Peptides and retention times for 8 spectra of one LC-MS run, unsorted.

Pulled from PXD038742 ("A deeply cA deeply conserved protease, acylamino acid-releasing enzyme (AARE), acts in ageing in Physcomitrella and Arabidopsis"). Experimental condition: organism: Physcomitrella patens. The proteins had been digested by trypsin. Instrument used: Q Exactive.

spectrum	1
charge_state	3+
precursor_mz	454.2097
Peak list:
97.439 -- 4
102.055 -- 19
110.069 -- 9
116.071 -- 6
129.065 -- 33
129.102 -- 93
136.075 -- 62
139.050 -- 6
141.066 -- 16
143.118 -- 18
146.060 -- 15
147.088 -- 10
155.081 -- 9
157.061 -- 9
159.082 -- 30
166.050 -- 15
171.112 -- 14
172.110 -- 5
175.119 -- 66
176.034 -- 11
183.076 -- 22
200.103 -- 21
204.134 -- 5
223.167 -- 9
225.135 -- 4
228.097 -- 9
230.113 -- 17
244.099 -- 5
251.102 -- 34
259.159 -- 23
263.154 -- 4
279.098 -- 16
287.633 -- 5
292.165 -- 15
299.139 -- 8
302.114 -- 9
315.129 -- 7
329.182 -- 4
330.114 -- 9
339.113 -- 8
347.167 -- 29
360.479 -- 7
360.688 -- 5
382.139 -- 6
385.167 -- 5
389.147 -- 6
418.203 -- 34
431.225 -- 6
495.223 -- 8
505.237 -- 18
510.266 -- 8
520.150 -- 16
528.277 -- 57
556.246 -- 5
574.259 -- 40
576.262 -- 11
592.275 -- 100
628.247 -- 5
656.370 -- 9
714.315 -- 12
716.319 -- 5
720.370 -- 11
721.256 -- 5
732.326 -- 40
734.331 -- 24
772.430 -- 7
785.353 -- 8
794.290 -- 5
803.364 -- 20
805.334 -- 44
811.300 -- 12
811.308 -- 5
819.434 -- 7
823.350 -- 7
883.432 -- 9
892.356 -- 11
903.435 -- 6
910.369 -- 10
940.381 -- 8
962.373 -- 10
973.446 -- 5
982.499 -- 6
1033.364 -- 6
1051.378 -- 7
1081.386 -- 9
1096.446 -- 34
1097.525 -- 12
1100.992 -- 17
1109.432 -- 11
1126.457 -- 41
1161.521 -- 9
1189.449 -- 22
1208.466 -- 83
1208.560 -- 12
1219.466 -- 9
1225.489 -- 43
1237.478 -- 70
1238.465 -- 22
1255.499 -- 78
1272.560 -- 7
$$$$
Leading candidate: AQDYYKPGSM[+15.9949]GK
Confidence in the match: very strong
Assigned peaks: 592.275 = y(6); 129.102 = y(1)-H2O; 136.075 = imm. Y; 528.277 = y(6)-CH4SO; 574.259 = y(6)-H2O; 183.076 = b(2)-NH3; 200.103 = b(2); 1097.525 = y(10)-CH4SO; 720.370 = y(7); 883.432 = y(8); 1161.521 = y(10); 656.370 = y(7)-CH4SO; 495.223 = y(5); 315.129 = b(3); 1272.560 = y(11)-NH3; 819.434 = y(8)-CH4SO; 982.499 = y(9)-CH4SO; 431.225 = y(5)-CH4SO; 204.134 = y(2); 360.688 = y(7)²⁺; 172.110 = a(2); 287.633 = y(6)-H2O²⁺
Eluted at 25.4 min

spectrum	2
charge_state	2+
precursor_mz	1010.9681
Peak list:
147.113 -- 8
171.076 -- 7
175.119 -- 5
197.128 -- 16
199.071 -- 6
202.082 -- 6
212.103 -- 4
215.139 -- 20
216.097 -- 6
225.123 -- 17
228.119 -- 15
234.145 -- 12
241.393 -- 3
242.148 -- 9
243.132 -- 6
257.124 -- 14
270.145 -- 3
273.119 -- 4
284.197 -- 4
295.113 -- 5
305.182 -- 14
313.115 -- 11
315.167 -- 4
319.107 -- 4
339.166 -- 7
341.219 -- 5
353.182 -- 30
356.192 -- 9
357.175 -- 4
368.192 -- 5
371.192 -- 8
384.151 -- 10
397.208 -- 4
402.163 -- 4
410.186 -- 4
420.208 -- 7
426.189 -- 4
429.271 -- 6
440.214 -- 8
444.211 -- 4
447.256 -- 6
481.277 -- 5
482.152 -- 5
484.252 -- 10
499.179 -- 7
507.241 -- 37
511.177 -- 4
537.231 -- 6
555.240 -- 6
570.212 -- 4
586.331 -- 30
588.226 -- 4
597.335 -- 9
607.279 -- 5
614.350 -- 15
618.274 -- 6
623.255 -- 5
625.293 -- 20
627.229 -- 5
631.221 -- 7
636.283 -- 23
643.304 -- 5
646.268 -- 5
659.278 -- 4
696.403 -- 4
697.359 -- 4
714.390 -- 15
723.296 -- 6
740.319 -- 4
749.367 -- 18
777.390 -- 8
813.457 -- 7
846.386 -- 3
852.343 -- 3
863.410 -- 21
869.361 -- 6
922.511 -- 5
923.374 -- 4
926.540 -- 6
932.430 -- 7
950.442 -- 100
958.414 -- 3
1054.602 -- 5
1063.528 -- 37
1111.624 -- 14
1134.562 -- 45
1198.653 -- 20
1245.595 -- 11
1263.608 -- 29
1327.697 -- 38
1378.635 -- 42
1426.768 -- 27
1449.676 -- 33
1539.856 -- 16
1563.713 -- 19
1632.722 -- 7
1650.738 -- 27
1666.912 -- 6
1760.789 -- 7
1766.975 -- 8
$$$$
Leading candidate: ELQSNADEAISNLESDASK
Confidence in the match: very strong
Assigned peaks: 950.442 = y(9); 1134.562 = y(11); 1378.635 = y(13); 1063.528 = y(10); 507.241 = y(5); 1449.676 = y(14); 353.182 = b(3)-H2O; 1263.608 = y(12); 1650.738 = y(16); 636.283 = y(6); 863.410 = y(8); 215.139 = a(2); 625.293 = b(6)-H2O; 1563.713 = y(15); 749.367 = y(7); 225.123 = b(2)-H2O; 305.182 = y(3); 234.145 = y(2); 1245.595 = y(12)-H2O; 242.148 = int(LQ); 371.192 = b(3); 440.214 = b(4)-H2O; 147.113 = y(1); 420.208 = y(4); 339.166 = int(NLE-H2O); 932.430 = y(9)-H2O; 1632.722 = y(16)-H2O; 1760.789 = y(17)-H2O; 216.097 = int(QS); 243.132 = b(2); 618.274 = y(6)-H2O; 202.082 = int(SN); 555.240 = b(5)-NH3; 869.361 = b(8)-H2O; 643.304 = b(6); 357.175 = int(NLE); 740.319 = b(7)-H2O; 444.211 = int(SNLE); 315.167 = int(ISN); 273.119 = int(SNA); 846.386 = y(8)-NH3; 958.414 = b(9)
Eluted at 39.0 min

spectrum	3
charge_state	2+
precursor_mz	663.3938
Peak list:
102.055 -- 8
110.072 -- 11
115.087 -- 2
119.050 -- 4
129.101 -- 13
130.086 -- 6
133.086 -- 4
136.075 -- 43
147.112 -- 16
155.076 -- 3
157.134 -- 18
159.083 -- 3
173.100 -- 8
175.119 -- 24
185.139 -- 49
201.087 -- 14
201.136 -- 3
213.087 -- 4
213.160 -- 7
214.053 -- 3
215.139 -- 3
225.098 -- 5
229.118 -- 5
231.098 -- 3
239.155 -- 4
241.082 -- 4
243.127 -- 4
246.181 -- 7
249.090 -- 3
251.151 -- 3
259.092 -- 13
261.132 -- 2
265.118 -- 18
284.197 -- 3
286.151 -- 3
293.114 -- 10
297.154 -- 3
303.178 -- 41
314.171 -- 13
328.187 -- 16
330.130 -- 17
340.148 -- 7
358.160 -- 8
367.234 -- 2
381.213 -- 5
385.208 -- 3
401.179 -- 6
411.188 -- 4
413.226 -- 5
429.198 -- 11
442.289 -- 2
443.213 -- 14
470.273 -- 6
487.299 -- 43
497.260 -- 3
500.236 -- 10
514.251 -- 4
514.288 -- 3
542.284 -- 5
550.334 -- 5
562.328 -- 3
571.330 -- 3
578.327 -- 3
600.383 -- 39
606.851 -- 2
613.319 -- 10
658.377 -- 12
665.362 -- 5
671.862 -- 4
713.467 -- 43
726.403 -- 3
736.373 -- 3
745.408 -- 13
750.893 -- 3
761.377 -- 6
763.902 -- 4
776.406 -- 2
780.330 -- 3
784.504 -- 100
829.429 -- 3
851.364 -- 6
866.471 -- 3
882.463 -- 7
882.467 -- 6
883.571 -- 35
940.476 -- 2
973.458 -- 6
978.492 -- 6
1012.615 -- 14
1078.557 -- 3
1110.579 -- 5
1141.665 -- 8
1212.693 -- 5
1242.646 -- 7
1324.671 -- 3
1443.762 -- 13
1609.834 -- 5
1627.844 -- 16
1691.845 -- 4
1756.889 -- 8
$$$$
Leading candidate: IAEEVAIIPSKR
Confidence in the match: very strong
Assigned peaks: 784.504 = y(7); 713.467 = y(6); 487.299 = y(4); 600.383 = y(5); 883.571 = y(8); 175.119 = y(1); 157.134 = a(2); 330.130 = int(AEE); 1012.615 = y(9); 443.213 = b(4); 314.171 = b(3); 429.198 = int(AEEV); 613.319 = b(6); 358.160 = int(EEV); 1141.665 = y(10); 102.055 = imm. E; 340.148 = int(EEV-H2O); 470.273 = y(4)-NH3; 1212.693 = y(11); 542.284 = b(5); 562.328 = y(10)-H2O²⁺; 571.330 = y(10)²⁺; 514.288 = a(5); 726.403 = b(7); 284.197 = int(VAI); 442.289 = y(8)²⁺; 606.851 = y(11)²⁺
Eluted at 34.0 min

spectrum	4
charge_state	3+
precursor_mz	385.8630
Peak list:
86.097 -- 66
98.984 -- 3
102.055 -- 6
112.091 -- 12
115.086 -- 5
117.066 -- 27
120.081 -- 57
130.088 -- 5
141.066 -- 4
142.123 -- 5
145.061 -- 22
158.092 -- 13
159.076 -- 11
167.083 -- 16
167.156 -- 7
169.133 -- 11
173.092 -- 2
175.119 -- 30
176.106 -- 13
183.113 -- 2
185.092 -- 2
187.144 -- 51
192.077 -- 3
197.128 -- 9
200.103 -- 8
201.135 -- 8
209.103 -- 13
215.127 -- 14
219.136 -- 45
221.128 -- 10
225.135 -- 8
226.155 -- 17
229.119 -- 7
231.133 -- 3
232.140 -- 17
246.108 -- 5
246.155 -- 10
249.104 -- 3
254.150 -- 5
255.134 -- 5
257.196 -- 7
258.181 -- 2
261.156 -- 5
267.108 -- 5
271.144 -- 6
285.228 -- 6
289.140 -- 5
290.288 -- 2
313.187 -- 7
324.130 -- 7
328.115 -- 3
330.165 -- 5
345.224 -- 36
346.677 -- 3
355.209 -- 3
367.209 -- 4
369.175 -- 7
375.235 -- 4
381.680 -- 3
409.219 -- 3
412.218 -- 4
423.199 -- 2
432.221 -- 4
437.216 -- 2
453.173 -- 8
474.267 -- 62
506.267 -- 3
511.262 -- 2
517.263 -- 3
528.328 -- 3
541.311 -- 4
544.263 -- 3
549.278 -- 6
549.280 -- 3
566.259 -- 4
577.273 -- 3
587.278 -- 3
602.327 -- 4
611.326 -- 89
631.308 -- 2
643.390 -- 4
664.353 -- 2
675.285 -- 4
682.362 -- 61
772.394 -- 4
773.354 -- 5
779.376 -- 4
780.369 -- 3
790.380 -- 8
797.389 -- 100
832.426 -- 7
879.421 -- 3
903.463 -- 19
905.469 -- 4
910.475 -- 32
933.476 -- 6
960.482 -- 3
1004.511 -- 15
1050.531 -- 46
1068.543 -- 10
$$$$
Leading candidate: SGTIDAHELGR
Confidence in the match: very strong
Assigned peaks: 797.389 = y(7); 611.326 = y(5); 86.097 = imm. L/I; 474.267 = y(4); 682.362 = y(6); 1050.531 = y(10)-H2O; 345.224 = y(3); 910.475 = y(8); 175.119 = y(1); 117.066 = a(2); 145.061 = b(2); 232.140 = y(2); 158.092 = y(1)-NH3; 209.103 = int(AH); 159.076 = int(GT); 1068.543 = y(10); 453.173 = int(DAHE); 324.130 = int(DAH); 229.119 = int(ID); 102.055 = imm. E; 330.165 = int(TID); 267.108 = int(HE); 246.108 = b(3); 141.066 = int(GT-H2O); 779.376 = y(7)-H2O; 506.267 = y(9)²⁺; 780.369 = y(7)-NH3; 664.353 = y(6)-H2O; 437.216 = int(IDAH)
Eluted at 28.4 min

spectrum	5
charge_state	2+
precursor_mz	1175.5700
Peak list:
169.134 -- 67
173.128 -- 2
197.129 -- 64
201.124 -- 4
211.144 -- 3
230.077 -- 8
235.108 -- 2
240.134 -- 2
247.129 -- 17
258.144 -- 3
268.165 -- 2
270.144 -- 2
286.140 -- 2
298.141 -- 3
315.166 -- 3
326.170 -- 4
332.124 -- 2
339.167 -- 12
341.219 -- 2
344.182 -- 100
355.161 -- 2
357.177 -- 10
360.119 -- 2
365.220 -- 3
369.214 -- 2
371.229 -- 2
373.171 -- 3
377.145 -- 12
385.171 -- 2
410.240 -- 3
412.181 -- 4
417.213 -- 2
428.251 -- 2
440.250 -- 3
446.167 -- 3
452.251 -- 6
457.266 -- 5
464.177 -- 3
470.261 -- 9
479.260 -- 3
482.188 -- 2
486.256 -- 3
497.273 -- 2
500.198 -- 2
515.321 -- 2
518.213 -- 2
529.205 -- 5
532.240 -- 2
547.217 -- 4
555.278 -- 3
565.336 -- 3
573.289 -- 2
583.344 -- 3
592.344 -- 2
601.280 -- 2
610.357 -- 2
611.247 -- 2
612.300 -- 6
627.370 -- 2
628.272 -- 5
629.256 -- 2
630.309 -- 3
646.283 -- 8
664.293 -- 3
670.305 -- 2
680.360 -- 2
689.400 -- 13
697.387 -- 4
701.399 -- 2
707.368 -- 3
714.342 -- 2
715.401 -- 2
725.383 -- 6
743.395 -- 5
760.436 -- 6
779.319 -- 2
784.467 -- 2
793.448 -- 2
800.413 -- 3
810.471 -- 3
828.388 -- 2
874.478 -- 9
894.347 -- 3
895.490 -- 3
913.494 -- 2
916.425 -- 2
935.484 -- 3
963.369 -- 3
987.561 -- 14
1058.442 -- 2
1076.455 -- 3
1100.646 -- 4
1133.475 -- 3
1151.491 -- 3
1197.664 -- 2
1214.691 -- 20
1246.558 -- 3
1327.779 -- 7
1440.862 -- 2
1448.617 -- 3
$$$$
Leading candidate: NDFSTVDDSLGIDSLGSLGLPVE
Confidence in the match: very strong
Assigned peaks: 344.182 = y(3); 247.129 = y(2); 377.145 = b(3); 646.283 = b(6)-H2O; 230.077 = b(2); 457.266 = y(4); 326.170 = y(3)-H2O; 547.217 = b(5)-H2O; 464.177 = b(4); 963.369 = b(9)-H2O; 1133.475 = b(11)-H2O; 446.167 = b(4)-H2O; 1246.558 = b(12)-H2O; 664.293 = b(6); 258.144 = int(SLG); 1076.455 = b(10)-H2O; 373.171 = int(DSLG); 894.347 = b(8); 1151.491 = b(11); 1448.617 = b(14)-H2O; 315.166 = int(GSLG); 240.134 = int(SLG-H2O); 360.119 = b(3)-NH3; 627.370 = y(6); 286.140 = int(GID); 268.165 = int(GLP); 779.319 = b(7); 371.229 = int(SLGI)
Eluted at 45.4 min

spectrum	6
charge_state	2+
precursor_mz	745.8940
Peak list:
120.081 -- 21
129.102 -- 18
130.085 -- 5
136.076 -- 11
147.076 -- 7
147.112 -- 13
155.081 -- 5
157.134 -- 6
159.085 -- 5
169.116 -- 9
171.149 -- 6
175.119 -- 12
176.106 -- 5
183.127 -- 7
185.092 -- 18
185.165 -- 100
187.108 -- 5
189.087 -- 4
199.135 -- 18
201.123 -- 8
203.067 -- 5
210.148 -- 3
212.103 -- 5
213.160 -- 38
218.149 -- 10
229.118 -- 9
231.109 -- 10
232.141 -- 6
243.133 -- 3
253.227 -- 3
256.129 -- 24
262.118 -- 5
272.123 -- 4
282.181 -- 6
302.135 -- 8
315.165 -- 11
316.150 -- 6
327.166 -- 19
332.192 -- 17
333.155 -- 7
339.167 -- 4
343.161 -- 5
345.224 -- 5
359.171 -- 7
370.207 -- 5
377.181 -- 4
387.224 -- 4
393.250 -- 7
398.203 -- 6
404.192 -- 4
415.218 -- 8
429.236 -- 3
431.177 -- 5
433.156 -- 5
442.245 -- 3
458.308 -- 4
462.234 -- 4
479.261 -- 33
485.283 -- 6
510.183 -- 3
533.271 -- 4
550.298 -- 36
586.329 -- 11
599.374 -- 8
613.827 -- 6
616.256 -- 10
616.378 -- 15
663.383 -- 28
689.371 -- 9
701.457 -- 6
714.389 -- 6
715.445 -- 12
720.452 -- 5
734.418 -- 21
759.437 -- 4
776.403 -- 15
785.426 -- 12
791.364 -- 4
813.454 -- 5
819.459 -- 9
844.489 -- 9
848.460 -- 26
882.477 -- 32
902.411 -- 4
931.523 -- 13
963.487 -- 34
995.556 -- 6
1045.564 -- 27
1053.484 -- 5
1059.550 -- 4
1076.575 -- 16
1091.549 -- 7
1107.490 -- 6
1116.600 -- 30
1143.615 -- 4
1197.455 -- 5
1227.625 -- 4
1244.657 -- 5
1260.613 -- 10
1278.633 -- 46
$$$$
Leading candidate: IVSDLDNALAFNAK
Confidence in the match: very strong
Assigned peaks: 185.165 = a(2); 1278.633 = y(12); 213.160 = b(2); 550.298 = y(5); 963.487 = y(9); 479.261 = y(4); 663.383 = y(6); 848.460 = y(8); 120.081 = imm. F; 734.418 = y(7); 129.102 = y(1)-H2O; 332.192 = y(3); 1076.575 = y(10); 147.112 = y(1); 315.165 = y(3)-NH3; 1260.613 = y(12)-H2O; 218.149 = y(2); 229.118 = int(DL); 201.123 = y(2)-NH3; 302.135 = int(VSD); 415.218 = b(4); 333.155 = int(AFN); 316.150 = int(SDL); 282.181 = b(3)-H2O; 370.207 = int(NALA); 431.177 = int(SDLD); 130.085 = y(1)-NH3; 187.108 = int(VS); 203.067 = int(SD); 343.161 = int(LDN); 262.118 = int(FN); 1059.550 = y(10)-NH3; 462.234 = y(4)-NH3; 387.224 = a(4); 404.192 = int(AFNA); 533.271 = y(5)-NH3
Eluted at 40.0 min

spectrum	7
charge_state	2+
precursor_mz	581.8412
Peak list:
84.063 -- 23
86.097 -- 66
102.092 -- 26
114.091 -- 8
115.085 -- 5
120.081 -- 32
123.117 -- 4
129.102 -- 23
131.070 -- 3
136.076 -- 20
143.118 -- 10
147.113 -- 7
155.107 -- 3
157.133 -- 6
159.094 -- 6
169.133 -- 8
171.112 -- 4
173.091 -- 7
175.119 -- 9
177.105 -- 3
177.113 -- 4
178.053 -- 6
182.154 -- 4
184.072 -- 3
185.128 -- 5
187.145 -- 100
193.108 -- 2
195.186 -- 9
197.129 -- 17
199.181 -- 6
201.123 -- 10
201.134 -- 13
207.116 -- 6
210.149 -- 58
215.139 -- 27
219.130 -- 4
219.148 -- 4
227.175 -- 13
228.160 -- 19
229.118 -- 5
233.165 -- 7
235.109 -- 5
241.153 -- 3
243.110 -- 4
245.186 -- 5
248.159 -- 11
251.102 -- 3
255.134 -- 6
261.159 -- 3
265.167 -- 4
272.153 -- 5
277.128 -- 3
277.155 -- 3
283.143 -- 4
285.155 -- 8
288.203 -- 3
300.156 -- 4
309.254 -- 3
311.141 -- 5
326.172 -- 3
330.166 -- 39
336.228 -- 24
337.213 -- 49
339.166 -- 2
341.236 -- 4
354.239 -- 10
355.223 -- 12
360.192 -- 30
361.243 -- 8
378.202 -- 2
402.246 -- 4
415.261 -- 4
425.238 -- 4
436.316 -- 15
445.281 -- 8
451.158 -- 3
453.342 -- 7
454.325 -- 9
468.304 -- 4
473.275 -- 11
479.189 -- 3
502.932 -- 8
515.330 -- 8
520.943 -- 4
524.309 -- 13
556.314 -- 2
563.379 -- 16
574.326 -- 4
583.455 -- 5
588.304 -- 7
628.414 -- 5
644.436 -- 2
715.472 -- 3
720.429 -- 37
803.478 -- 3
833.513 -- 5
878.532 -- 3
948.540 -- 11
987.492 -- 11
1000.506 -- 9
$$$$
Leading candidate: TLDIPVYITK
Confidence in the match: very strong
Assigned peaks: 187.145 = a(2); 86.097 = imm. L/I; 330.166 = b(3); 720.429 = y(6); 360.192 = int(PVY); 215.139 = b(2); 129.102 = y(1)-H2O; 136.076 = imm. Y; 197.129 = b(2)-H2O; 524.309 = y(4); 948.540 = y(8); 248.159 = y(2); 473.275 = int(IPVY); 361.243 = y(3); 147.113 = y(1); 833.513 = y(7); 425.238 = b(4)-H2O; 574.326 = int(PVYIT); 326.172 = int(DIP); 378.202 = int(YIT)
Eluted at 41.1 min

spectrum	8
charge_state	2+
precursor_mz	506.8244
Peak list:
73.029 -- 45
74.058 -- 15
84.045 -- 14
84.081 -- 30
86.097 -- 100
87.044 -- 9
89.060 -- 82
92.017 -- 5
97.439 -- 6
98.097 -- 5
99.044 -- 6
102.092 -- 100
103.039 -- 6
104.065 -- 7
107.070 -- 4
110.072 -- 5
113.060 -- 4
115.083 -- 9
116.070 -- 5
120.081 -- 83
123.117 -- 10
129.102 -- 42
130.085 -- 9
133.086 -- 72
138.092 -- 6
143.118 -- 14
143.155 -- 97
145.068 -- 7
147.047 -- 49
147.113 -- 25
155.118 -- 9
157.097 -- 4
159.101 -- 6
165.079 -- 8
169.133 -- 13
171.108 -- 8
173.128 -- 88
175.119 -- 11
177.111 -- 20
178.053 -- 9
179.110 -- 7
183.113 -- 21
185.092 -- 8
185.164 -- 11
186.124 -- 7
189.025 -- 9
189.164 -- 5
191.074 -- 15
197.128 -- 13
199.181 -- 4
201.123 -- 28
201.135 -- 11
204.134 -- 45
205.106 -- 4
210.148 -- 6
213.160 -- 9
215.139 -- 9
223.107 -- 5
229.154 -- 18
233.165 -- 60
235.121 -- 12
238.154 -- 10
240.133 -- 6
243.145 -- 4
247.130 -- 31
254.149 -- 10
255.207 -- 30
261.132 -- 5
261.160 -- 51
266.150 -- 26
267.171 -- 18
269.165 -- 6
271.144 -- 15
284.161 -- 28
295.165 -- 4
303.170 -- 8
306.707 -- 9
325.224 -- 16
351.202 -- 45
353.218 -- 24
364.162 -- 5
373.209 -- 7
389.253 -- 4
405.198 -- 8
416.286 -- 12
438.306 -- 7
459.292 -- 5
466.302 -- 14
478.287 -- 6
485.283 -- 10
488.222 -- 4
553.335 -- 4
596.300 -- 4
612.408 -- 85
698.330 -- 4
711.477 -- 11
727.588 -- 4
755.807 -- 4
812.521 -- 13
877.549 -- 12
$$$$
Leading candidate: VTTVPVGVLK
Confidence in the match: very strong
Assigned peaks: 86.097 = imm. L/I; 173.128 = a(2); 612.408 = y(6); 129.102 = y(1)-H2O; 84.081 = imm. K-NH3; 201.123 = b(2); 284.161 = b(3)-H2O; 147.113 = y(1); 353.218 = int(VPVG); 183.113 = b(2)-H2O; 466.302 = int(PVGVL); 812.521 = y(8); 416.286 = y(4); 711.477 = y(7); 254.149 = int(PVG); 306.707 = y(6)²⁺; 130.085 = y(1)-NH3
Eluted at 35.9 min